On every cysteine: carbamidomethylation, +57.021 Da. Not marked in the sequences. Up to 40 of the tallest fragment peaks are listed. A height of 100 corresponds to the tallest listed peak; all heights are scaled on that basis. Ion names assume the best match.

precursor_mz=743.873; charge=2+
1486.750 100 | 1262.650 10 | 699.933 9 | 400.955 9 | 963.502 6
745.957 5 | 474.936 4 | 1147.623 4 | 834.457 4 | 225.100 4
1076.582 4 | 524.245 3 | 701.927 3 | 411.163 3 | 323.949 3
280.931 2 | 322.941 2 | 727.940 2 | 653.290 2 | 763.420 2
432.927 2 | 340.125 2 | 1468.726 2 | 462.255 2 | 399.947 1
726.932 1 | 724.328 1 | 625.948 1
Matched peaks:
462.26 → y4
763.42 → y7
834.46 → y8
963.50 → y9
1076.58 → y10
1147.62 → y11
1262.65 → y12
225.10 → b2
340.13 → b3
411.16 → b4
524.25 → b5
653.29 → b6
724.33 → b7
First choice: SHDALEASTLSVEK - near certain, 99%
Calculated mass: 1485.7311 Da; Matched intensity: 24%; Backbone bonds with an ion: 7 of 13; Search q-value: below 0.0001; Stretches of unproven order: S1-H2, S8-L10, S11-K14

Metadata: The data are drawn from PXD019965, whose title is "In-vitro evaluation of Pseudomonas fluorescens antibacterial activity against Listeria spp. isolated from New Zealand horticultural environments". Sample: Pseudomonas fluorescens. Conditions of this sample: material: cells; medium: BHI broth; time: 24 h growth; extract: whole-cell lysate, tryptic digest. Enzyme used for proteolysis: trypsin. MS used: TripleTOF 6600.